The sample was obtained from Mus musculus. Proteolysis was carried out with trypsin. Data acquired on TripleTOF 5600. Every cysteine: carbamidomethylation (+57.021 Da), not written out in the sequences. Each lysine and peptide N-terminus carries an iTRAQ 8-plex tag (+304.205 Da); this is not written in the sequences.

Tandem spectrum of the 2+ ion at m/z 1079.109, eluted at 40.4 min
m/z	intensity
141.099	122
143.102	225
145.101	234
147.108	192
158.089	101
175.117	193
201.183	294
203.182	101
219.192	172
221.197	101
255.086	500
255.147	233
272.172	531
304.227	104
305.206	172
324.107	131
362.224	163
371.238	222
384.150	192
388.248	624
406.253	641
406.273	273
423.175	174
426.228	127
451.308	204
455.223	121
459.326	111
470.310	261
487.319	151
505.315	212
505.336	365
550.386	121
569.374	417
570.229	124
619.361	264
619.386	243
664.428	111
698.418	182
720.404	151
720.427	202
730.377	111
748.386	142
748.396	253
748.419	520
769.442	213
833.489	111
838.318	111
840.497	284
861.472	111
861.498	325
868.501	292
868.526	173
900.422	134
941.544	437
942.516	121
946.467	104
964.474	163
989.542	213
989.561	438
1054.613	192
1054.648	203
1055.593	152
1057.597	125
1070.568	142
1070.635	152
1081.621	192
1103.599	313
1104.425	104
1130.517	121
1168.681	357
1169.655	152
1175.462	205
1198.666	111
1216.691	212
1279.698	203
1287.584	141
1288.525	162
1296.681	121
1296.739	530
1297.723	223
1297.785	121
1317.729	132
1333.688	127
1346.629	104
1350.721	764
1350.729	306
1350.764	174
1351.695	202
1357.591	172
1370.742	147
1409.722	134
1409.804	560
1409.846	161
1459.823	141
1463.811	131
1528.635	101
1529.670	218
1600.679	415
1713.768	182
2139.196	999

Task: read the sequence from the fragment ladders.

The uncharged mass of the precursor at m/z 1079.109 (2+) is 2156.203 Da.

Starting from water plus a proton (19.018), the y series reads from the C-terminus:
y1 175.117: +156.099 = R
y2 272.172: +97.055 = P
y3 371.238: +99.066 = V
y4 470.310: +99.072 = V
y5 569.374: +99.064 = V
y6 698.418: +129.044 = E
y7 769.442: +71.024 = A
y8 840.497: +71.055 = A
y9 941.544: +101.047 = T
y10 1054.613: +113.069 = L/I
y? 1409.804: +355.191 = a gap (residues unknown)
Gap between the last y ion and the whole peptide (MH+): 747.41 = a gap (residues unknown)

From a start of one proton (1.007), the b ions read from the N-terminal end:
b1 406.253: +405.246 = T with the terminal +304.21
b2 505.336: +99.083 = V
b3 619.361: +114.025 = N
b4 748.419: +129.058 = E
b5 861.498: +113.079 = L/I
b6 989.561: +128.063 = Q
b7 1103.599: +114.038 = N
b8 1216.691: +113.092 = L/I
b9 1317.729: +101.038 = T
b11 1459.823: +142.094 = maybe A + A

TVNELQNLTAAEVVVPR is the matched peptide, and its calculated mass is 2156.211 Da. The ladders do not distinguish L from I.

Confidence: very strong
Matched peaks:
ion	m/z
y1	175.117
y2-NH3	255.147
y2	272.172
y3	371.238
b1	406.253
y4	470.310
b2-H2O	487.319
b2	505.336
y5	569.374
b3	619.361
y6	698.418
b4	748.419
y7	769.442
y8	840.497
b5	861.498
y9	941.544
b6	989.561
y10	1054.613
b7	1103.599
y11	1168.681
b8-H2O	1198.666
b8	1216.691
y12-NH3	1279.698
y12	1296.739
b9	1317.729
b10-H2O	1370.742
y13	1409.804
b11	1459.823